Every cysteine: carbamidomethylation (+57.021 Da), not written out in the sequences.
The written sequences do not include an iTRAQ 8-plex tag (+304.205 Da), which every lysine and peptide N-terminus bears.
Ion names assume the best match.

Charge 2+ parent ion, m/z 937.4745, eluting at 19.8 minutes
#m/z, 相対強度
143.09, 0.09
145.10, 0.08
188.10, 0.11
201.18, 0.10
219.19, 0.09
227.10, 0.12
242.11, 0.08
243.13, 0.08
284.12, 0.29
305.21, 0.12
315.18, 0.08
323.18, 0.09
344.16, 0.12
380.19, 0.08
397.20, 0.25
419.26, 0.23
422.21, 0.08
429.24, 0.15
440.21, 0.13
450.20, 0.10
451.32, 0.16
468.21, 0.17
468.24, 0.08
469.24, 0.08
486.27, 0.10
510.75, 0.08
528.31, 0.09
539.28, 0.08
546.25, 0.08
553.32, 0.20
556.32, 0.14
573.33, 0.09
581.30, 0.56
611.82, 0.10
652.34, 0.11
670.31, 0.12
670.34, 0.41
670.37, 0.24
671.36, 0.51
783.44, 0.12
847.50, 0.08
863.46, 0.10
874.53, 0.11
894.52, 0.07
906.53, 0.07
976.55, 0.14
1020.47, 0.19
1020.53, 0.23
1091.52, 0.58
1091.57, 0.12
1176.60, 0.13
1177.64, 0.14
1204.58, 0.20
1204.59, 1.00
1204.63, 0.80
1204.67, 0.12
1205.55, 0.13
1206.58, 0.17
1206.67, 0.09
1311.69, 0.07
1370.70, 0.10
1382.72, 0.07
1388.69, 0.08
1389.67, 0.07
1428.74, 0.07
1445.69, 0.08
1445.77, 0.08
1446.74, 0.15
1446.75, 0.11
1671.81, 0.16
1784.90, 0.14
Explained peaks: 429.24 y4 | 486.27 y5 | 670.34 y7 | 783.44 y8 | 419.26 b1 | 556.32 b2 | 671.36 b3 | 1020.47 b6 | 1091.52 b7 | 546.25 b7²⁺ | 1204.59 b8 | 1388.69 b10 | 1445.69 b11 | 1671.81 b13 | 1784.90 b14 | 652.34 y7-H2O | 1370.70 b10-H2O | 528.31 a2 | 1176.60 a8 | 242.11 int PSG | 581.30 int PSGPEL
Best hit: NHDGYEALPSGPELA
Conf.: 99%
Modified residues: only the fixed ones | Formula: C75[13C]7H124N21[15N]O28 | Mass error: +9.8 ppm | Matched intensity: 43% | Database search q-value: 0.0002 | From protein: Calcium-transporting ATPase (Ahy_A03g015502, A0A445E0J4) | Taxon: Arachis hypogaea | Stretches of unproven order: G4-E6, P9-S10, P12-E13

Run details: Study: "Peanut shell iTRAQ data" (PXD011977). Organism: Arachis hypogaea. Sample conditions: run type: fraction series; material: shell; extract: high-pH reversed-phase peptide fraction; itraq channels: mixed treatment conditions. The enzyme used for digestion was trypsin. Source instrument: TripleTOF 5600.